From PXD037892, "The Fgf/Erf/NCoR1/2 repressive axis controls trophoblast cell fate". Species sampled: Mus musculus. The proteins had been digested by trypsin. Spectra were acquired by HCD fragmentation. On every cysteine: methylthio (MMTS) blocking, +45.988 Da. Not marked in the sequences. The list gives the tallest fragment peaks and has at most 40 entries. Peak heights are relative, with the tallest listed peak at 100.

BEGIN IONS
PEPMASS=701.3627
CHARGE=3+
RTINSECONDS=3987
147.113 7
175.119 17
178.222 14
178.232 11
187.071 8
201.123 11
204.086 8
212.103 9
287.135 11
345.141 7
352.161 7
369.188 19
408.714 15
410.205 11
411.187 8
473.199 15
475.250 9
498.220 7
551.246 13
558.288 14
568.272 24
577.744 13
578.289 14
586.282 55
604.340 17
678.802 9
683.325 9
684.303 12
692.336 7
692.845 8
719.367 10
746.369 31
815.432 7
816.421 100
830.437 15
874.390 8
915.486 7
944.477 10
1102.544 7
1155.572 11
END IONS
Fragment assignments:
- 175.12: y1
- 604.34: y5
- 719.37: y6
- 816.42: y7
- 408.71: y7++
- 746.37: b8
- 944.48: b10
- 1155.57: b12-H2O
Proposed sequence: KSTSSSPAPTQTLPN[+0.9840]SITQR
Assignment confidence: 85%
Mods: deamidation on N15
Theoretical neutral mass: 2101.0651 Da
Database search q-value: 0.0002
Species: Mus musculus
Observed mass: 2101.066 Da